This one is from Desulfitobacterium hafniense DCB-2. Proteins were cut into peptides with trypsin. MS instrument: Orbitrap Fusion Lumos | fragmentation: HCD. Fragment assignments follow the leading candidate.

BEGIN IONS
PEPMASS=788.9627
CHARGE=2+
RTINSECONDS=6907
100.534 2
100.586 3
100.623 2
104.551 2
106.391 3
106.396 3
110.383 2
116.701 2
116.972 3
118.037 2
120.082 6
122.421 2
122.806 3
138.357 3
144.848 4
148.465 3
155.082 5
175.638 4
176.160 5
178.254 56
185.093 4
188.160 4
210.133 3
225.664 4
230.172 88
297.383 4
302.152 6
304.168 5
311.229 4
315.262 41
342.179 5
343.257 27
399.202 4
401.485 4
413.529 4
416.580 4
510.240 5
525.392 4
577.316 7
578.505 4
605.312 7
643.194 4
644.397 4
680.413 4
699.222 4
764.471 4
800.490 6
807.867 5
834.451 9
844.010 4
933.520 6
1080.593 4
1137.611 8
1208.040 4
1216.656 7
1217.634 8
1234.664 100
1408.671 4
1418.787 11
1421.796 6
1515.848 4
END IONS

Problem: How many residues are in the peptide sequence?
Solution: A total of 13 residues.

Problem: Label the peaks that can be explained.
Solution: 1234.664 = y12 | 230.172 = cleaved tag | 315.262 = a1 | 343.257 = b1 | 834.451 = y8 | 1137.611 = y11 | 1217.634 = y12-NH3 | 605.312 = internal PGFVGF | 1216.656 = y12-H2O | 933.520 = y9 | 800.490 = b6 | 120.082 = imm F | 302.152 = internal PGF | 155.082 = internal PG | 342.179 = y3-NH3 | 304.168 = internal GFV | 1080.593 = y10 | 399.202 = y4-NH3 | 644.397 = b4 | 185.093 = internal PS

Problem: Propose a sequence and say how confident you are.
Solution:
#1 (+229.16)-IPGFVGFITGPSR (confidence 99%)